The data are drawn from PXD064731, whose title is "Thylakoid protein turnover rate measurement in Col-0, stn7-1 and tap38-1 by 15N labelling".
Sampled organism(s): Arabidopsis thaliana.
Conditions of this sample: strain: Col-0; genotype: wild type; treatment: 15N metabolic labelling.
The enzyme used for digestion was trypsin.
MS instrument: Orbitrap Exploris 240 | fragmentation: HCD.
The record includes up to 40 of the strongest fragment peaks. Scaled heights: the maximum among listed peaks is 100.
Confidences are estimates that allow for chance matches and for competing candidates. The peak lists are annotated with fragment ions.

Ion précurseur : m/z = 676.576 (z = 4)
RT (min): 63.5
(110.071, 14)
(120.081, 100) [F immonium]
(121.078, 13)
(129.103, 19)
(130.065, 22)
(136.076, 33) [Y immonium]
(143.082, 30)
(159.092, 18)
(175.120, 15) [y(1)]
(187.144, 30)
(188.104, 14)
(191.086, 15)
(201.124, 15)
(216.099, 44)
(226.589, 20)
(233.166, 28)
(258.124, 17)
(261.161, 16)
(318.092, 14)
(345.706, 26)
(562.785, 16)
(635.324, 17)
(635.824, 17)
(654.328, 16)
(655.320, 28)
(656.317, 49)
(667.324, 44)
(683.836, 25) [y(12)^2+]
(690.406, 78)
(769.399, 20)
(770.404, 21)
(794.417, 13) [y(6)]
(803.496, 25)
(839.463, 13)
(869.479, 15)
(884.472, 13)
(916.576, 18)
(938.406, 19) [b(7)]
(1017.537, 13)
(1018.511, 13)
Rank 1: EDNRFEFVNSVAAEATEYVDKNR
Confidence in the match: 60%